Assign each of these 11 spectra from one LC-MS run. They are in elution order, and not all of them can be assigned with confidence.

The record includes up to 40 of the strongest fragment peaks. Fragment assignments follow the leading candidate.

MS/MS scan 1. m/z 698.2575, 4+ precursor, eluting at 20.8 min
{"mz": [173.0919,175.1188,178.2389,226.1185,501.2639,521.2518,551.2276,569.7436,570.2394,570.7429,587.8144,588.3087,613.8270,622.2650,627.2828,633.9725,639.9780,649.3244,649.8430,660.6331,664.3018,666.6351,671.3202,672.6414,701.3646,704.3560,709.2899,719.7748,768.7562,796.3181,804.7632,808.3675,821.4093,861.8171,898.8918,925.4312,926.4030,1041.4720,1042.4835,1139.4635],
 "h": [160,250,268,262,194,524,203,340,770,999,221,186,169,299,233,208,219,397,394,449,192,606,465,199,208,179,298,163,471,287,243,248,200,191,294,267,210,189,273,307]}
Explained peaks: 175.1188 y1, 551.2276 y4, 622.2650 y5, 709.2899 y6, 768.7562 b12++, 796.3181 y7
Putative peptide: RYESY[+79.9663]GMHSDDDANSDASSAC[+57.0215]SER [35%]; alternatively RY[+79.9663]ESYGMHSDDDANSDASSAC[+57.0215]SER [20%]; alternatively RYES[+79.9663]YGMHSDDDANSDASSAC[+57.0215]SER [20%]; alternatively RYESYGMHS[+79.9663]DDDANSDASSAC[+57.0215]SER [10%]
Same sequence; the site is what is uncertain.

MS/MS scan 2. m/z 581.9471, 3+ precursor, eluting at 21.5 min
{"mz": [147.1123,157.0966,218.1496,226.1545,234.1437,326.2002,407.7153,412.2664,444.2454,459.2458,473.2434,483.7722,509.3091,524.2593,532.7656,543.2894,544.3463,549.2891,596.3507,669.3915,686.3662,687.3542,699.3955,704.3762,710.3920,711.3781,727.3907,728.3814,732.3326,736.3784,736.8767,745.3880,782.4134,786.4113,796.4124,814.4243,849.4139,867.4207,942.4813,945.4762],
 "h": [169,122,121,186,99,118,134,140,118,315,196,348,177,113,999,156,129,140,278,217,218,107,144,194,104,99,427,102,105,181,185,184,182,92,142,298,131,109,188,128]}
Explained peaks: 147.1123 y1, 157.0966 b2, 407.7153 b8++, 412.2664 b4, 544.3463 y5-H3PO4, 549.2891 parent-H3PO4+++, 596.3507 b6, 699.3955 a7, 704.3762 y6-H3PO4, 727.3907 b7, 745.3880 y13-H3PO4++, 796.4124 b8-H2O, 814.4243 b8, 942.4813 b9
Putative peptide: GVVRPSMSQC[+57.0215]SS[+79.9663]LKK [65%]; alternatively GVVRPSMSQC[+57.0215]S[+79.9663]SLKK [35%]
Same sequence; the site is what is uncertain.

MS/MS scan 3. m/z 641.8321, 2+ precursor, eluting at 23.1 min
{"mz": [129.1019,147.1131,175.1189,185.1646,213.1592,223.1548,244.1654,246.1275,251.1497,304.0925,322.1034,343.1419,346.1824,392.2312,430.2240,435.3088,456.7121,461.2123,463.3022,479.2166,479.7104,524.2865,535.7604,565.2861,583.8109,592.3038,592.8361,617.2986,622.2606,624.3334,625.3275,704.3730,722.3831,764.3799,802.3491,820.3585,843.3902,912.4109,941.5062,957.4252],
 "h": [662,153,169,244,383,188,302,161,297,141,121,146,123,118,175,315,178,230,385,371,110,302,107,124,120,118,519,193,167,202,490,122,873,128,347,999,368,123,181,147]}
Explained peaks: 129.1019 y1-H2O, 147.1131 y1, 185.1646 a2, 213.1592 b2, 223.1548 int(LH-CO), 244.1654 y2, 251.1497 int(LH), 430.2240 y8-H3PO4++, 435.3088 a4, 463.3022 b4, 479.2166 y8++, 524.2865 y5-H3PO4, 535.7604 y9++, 592.3038 y10++, 592.8361 parent-H3PO4++, 622.2606 y5, 625.3275 y6-H3PO4, 722.3831 y7-H3PO4, 802.3491 y7-H2O, 820.3585 y7, 941.5062 b9-H3PO4, 957.4252 y8
Putative peptide: VILHPTPNS[+79.9663]PK [99%]

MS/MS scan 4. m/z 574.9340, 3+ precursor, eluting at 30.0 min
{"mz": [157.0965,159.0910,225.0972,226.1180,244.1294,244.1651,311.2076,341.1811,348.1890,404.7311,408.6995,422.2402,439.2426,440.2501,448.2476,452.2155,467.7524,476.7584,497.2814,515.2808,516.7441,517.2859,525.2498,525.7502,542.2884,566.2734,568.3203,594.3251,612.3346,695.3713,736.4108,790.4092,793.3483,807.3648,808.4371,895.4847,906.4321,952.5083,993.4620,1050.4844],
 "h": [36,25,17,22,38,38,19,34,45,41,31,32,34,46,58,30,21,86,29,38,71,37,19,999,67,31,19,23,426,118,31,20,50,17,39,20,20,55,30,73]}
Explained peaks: 452.2155 y8++, 497.2814 y4, 568.3203 y5, 736.4108 y7
Putative peptide: ENPPSPPTS[+79.9663]PAAPQPR [60%]; alternatively ENPPS[+79.9663]PPTSPAAPQPR [25%]; alternatively something unlisted [15%]
Same sequence; the site is what is uncertain.

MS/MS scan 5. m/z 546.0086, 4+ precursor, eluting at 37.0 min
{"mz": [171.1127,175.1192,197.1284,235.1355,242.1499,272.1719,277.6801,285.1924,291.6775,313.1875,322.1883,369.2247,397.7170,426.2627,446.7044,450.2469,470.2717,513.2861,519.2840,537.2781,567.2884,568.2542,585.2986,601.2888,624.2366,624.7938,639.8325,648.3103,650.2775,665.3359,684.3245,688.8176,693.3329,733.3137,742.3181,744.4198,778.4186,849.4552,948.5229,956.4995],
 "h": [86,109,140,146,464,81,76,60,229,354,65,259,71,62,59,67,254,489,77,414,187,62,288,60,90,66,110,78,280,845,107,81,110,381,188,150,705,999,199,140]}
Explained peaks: 175.1192 y1, 272.1719 y2, 369.2247 y3, 470.2717 y4, 567.2884 y5-H2O, 585.2986 y5, 601.2888 b13-H3PO4++, 624.2366 b7-H3PO4, 650.2775 b13++, 693.3329 b15-H3PO4++, 733.3137 b15-H2O++, 742.3181 b15++
Putative peptide: SGGDTHS[+79.9663]PPRGLGPSIDTPPR [65%]; alternatively SGGDT[+79.9663]HSPPRGLGPSIDTPPR [15%]; alternatively S[+79.9663]GGDTHSPPRGLGPSIDTPPR [10%]
Same sequence; the site is what is uncertain.
Probable co-eluting peptide: AAVAIQSQFR (2+), giving 242.1499 b3, 313.1875 b4, 322.1883 y2, 450.2469 y3, 537.2781 y4, 665.3359 y5, 778.4186 y6, 849.4552 y7, 948.5229 y8

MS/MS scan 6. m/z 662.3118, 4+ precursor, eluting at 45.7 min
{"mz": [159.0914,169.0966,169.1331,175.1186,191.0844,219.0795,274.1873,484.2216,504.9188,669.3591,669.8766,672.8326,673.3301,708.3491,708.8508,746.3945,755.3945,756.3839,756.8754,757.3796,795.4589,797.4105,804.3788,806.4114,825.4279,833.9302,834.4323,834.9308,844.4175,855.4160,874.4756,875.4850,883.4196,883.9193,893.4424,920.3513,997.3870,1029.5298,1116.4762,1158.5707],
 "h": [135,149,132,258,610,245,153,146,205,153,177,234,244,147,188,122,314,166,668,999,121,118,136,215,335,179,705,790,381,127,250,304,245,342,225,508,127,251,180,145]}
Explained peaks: 159.0914 imm(W), 169.0966 int(PA), 175.1186 y1, 274.1873 y2, 484.2216 int(PAWE), 504.9188 y13+++, 672.8326 y11++, 673.3301 y11++ M+1, 708.3491 y12++, 708.8508 y12++ M+1, 756.8754 y13++, 757.3796 y6, 797.4105 y14-H2O++, 806.4114 y14++, 844.4175 y7, 920.3513 b8-H2O, 1029.5298 y9, 1116.4762 b10-H2O, 1158.5707 y10
Putative peptide: ETS[+79.9663]PTRGEPVPAWEGKSPEQEVR [70%]; alternatively ET[+79.9663]SPTRGEPVPAWEGKSPEQEVR [15%]; alternatively ETSPT[+79.9663]RGEPVPAWEGKSPEQEVR [10%]
Same sequence; the site is what is uncertain.

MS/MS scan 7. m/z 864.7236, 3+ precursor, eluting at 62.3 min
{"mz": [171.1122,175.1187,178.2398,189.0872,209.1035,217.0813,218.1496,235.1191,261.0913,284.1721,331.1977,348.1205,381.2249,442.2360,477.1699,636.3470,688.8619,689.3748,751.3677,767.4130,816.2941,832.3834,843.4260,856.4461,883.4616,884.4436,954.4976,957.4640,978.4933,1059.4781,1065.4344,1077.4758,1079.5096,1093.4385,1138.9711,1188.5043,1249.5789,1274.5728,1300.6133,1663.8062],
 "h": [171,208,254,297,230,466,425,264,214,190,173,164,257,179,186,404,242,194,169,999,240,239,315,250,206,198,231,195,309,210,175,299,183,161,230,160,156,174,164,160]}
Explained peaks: 189.0872 a2, 217.0813 b2, 218.1496 y2, 348.1205 b3, 442.2360 y8++, 477.1699 b4, 816.2941 b7, 832.3834 y15++, 883.4616 y8, 954.4976 y9, 957.4640 y17++, 1065.4344 b19-NH3++, 1274.5728 b11-H2O, 1300.6133 y12, 1663.8062 y15
Putative peptide: SEMEMAHLYSLC[+57.0215]DAAHAQTEVAK [90%]

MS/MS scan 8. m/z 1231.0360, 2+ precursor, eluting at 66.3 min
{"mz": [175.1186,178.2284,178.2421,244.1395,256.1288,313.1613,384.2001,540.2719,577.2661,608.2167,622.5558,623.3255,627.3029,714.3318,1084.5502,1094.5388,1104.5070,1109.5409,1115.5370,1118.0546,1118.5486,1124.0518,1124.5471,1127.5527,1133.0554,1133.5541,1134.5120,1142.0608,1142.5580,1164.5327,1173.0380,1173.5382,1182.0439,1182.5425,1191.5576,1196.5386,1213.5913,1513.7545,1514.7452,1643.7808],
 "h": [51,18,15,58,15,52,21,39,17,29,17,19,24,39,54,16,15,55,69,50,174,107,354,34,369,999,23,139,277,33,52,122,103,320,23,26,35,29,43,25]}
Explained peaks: 175.1186 y1, 244.1395 b2, 313.1613 b3-H3PO4, 384.2001 b4-H3PO4, 540.2719 y4, 608.2167 b6-H3PO4, 627.3029 y5, 714.3318 y6, 1084.5502 y10, 1182.0439 parent-H3PO4++, 1213.5913 y11, 1513.7545 y14, 1514.7452 y14 M+1
Putative peptide: RSS[+79.9663]AGS[+79.9663]LESNVEGSIISSPHMR [70%]; alternatively RS[+79.9663]SAGS[+79.9663]LESNVEGSIISSPHMR [10%]; alternatively RSS[+79.9663]AGSLES[+79.9663]NVEGSIISSPHMR [10%]; alternatively something unlisted [10%]
Same sequence; the site is what is uncertain.

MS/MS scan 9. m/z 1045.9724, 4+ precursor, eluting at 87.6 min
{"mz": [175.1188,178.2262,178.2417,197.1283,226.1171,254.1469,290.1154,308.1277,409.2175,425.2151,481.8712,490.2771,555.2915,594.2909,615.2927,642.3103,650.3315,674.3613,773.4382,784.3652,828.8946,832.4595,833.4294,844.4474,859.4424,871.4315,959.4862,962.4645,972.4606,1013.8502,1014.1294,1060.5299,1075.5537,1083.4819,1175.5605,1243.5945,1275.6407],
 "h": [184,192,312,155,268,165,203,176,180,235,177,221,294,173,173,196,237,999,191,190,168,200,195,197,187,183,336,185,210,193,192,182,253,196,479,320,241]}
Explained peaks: 175.1188 y1, 290.1154 int(AMS), 425.2151 b4, 490.2771 y4, 594.2909 int(PPNLGD), 650.3315 b6, 674.3613 y6, 773.4382 y7, 844.4474 b8, 959.4862 y9, 1175.5605 y11, 1243.5945 b12
Putative peptide: LSHSPQPPNLGDPVEHLS[+79.9663]ETSGDSLEAMSEGEVPSPFAR [25%]; alternatively LSHSPQPPNLGDPVEHLSETSGDS[+79.9663]LEAMSEGEVPSPFAR [25%]; alternatively LSHSPQPPNLGDPVEHLSETS[+79.9663]GDSLEAMSEGEVPSPFAR [25%]; alternatively LSHSPQPPNLGDPVEHLSET[+79.9663]SGDSLEAMSEGEVPSPFAR [15%]
Same sequence; the site is what is uncertain.

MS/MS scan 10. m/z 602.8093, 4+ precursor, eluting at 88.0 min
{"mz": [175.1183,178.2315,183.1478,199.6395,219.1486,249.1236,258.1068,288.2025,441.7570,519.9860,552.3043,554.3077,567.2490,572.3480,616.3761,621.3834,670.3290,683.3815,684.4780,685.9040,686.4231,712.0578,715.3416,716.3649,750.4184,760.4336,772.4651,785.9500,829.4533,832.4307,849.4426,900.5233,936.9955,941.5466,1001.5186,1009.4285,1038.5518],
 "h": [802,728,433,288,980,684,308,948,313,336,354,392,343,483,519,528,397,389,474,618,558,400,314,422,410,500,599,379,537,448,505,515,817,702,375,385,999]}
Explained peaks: 175.1183 y1, 219.1486 a2, 616.3761 y5, 621.3834 y11++, 685.9040 y12++, 750.4184 y13++, 785.9500 y14++, 829.4533 y15++, 936.9955 y18++, 1001.5186 y19++
Putative peptide: VFC[+57.0215]ESGASAEEVADKVLDVVKR [90%]

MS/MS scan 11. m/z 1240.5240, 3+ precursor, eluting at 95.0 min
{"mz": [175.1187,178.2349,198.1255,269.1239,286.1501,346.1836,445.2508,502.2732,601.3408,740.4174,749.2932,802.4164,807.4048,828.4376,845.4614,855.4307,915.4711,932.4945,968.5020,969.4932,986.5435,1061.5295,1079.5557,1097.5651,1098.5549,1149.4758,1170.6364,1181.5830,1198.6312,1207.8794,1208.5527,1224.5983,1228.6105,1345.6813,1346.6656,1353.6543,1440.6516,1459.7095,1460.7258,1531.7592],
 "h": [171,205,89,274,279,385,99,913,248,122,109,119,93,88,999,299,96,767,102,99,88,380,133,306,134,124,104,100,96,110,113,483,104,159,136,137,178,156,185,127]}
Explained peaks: 175.1187 y1, 269.1239 b2-NH3, 286.1501 b2, 346.1836 y3, 445.2508 y4, 502.2732 y5, 601.3408 y6, 740.4174 b6, 828.4376 y8-NH3, 845.4614 y8, 855.4307 b7, 915.4711 y9-NH3, 932.4945 y9, 968.5020 b8, 1061.5295 y10, 1079.5557 b9-H2O, 1097.5651 b9, 1181.5830 b10-NH3, 1198.6312 b10, 1207.8794 parent-H3PO4+++, 1224.5983 y11, 1345.6813 b11, 1353.6543 y12, 1440.6516 y13, 1459.7095 b12
Putative peptide: ERPPFIDLETFNAGS[+79.9663]DAGS[+79.9663]DSEYESPFVGVGNR [75%]; alternatively ERPPFIDLETFNAGS[+79.9663]DAGSDS[+79.9663]EYESPFVGVGNR [10%]; alternatively ERPPFIDLETFNAGSDAGS[+79.9663]DS[+79.9663]EYESPFVGVGNR [10%]
Same sequence; the site is what is uncertain.

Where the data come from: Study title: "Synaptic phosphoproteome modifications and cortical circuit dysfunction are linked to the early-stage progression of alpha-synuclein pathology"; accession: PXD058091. Species: Mus musculus. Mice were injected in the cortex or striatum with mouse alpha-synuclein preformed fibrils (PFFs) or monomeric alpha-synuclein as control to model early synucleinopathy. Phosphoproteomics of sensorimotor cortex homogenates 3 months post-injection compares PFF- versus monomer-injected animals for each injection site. The peptides come from proteins digested with trypsin. Peptides were fragmented with HCD and the spectra were recorded on Orbitrap Fusion Lumos.